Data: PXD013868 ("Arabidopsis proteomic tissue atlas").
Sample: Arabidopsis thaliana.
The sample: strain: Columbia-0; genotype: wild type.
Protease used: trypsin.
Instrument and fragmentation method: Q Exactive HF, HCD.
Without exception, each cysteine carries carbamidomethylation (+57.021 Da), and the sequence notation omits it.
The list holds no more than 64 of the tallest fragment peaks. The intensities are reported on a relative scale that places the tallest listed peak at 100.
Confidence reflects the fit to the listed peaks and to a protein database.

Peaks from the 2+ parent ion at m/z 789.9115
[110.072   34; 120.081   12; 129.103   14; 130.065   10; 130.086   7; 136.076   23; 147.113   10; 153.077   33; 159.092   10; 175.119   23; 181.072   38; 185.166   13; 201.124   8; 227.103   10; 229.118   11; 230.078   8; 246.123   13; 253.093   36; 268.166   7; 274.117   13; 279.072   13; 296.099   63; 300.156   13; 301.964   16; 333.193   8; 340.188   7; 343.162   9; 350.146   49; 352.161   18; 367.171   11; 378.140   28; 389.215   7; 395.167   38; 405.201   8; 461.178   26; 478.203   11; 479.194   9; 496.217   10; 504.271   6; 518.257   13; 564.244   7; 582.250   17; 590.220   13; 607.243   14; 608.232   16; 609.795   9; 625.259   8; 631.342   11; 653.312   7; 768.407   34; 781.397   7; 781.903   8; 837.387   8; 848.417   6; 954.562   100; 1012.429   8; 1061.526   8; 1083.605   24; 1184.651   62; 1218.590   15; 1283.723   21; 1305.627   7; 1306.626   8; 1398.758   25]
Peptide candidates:
* [Carbamyl]-HDVTEPLLIEVDR, very likely
PTMs: carbamylation on the N-terminus
Formula: C68H111N19O24
Calculated monoisotopic mass: 1577.8049 Da
Precursor mass error: +2.2 ppm
Matched intensity: 53%
Cleavages seen: 9 of 12
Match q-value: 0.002
Order not shown by the fragments: P6-L8, V11-D12
Marked peaks: 175.119 y1, 389.215 y3, 518.257 y4, 631.342 y5, 954.562 y8, 1083.605 y9, 1184.651 y10, 1283.723 y11, 1398.758 y12, 181.072 b1, 296.099 b2, 395.167 b3, 496.217 b4, 625.259 b5, 478.203 b4-H2O, 607.243 b5-H2O, 153.077 a1, 367.171 a3, 781.397 precursor-NH3²⁺, 201.124 VT internal, 227.103 EP internal, 229.118 EV internal, 340.188 EPL internal, 110.072 H immonium, 781.903 precursor-NH3²⁺ M+1